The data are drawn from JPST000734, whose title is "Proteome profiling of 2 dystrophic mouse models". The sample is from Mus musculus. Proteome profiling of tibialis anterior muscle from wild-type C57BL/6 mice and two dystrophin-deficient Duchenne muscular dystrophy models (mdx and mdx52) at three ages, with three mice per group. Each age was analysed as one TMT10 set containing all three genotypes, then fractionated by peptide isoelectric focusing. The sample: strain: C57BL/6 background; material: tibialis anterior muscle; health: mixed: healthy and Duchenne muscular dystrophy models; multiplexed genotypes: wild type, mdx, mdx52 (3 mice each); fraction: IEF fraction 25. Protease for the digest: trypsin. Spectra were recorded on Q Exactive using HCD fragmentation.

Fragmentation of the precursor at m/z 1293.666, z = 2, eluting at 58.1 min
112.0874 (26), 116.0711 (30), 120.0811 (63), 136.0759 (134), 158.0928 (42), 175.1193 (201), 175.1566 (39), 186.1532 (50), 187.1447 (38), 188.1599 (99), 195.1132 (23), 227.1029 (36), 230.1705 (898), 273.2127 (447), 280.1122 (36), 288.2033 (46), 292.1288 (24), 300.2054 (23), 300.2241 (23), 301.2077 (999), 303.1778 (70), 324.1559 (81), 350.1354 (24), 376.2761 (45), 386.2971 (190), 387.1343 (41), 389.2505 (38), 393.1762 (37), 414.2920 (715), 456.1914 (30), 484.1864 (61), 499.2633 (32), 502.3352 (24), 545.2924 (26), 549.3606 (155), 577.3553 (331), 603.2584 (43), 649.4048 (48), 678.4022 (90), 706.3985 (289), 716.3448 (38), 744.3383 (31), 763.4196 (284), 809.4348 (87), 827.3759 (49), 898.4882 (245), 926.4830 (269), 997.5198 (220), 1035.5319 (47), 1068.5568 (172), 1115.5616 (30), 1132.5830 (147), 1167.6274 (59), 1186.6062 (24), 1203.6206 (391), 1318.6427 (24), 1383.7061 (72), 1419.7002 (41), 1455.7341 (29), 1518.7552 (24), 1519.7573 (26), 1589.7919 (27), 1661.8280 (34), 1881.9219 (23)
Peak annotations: 175.12 = y1 +R; 288.20 = y2 +L; 389.25 = y3 +T; 502.34 = y4 +L; 649.40 = y5 +F; 809.43 = y6 +C[Carbamidomethyl]; 1035.53 = y8 +PE; 1132.58 = y9 +P; 1203.62 = y10 +A; 1318.64 = y11 +D; 1419.70 = y12 +T; 1518.76 = y13 +V; 1589.79 = y14 +A; 301.21 = b1 +[TMT6plex]-A; 414.29 = b2 +L; 577.36 = b3 +Y; 706.40 = b4 +E; 763.42 = b5 +G; 926.48 = b6 +Y; 997.52 = b7 +A; 1068.56 = b8 +A; 1167.63 = b9 +V; 1383.71 = b11 +TD; 158.09 = y1-NH3; 1115.56 = y9-NH3; 273.21 = a1; 386.30 = a2; 549.36 = a3; 678.40 = a4; 898.49 = a6; 195.11 = internal-PP; 227.10 = internal-PE; 292.13 = internal-GYA; 324.16 = internal-PPE; 350.14 = internal-YEG; 387.13 = internal-PEC[Carbamidomethyl]; 484.19 = internal-PPEC[Carbamidomethyl]; 744.34 = internal-PPEC[Carbamidomethyl]FL; 112.09 = imm(R-NH3); 120.08 = imm(F); 136.08 = imm(Y); 230.17 = tag ion; 1519.76 = y13 iso1
Peptide matches:
- [TMT6plex]-ALYEGYAAVTDAPPEC[Carbamidomethyl]FLTLR [99%]
Modifications: a TMT 6/10/11-plex tag on the N-terminus and carbamidomethylation on C16 | Chemical formula: C115[13C]4H181N26[15N]O35S | Monoisotopic mass: 2585.3039 Da | Cleavages seen: 19 of 20 | Species: Mus musculus | Neutral mass: 2585.317 Da | Order not shown by the fragments: P14-E15